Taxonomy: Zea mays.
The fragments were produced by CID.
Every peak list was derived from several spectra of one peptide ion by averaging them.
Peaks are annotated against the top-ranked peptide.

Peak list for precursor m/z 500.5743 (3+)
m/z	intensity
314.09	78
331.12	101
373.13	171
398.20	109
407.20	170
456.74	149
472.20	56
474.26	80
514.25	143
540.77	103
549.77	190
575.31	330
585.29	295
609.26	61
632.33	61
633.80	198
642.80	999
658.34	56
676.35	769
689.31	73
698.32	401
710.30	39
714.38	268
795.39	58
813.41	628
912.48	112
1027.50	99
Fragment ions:
- 474.26: y4
- 575.31: y5 +T
- 676.35: y6 +T
- 813.41: y7 +H
- 407.20: y7 2+
- 912.48: y8 +V
- 456.74: y8 2+
- 1027.50: y9 +D
- 514.25: y9 2+
- 549.77: y10 2+ +A
- 585.29: y11 2+ +A
- 642.80: y12 2+ +D
- 331.12: b3 +SQD
- 658.34: y6-H2O
- 795.39: y7-H2O
- 398.20: y7-H2O 2+
- 540.77: y10-H2O 2+
- 633.80: y12-H2O 2+
- 698.32: y13-NH3 2+
- 314.09: b3-NH3
- 373.13: int. DAAD
Assignment: SQDAADVHTTEVAR [0.99]
Formula: C60H98N20O25 | Calculated mass: 1498.7012 Da | Share of listed intensity explained: 90% | Cleavages seen: 9 of 13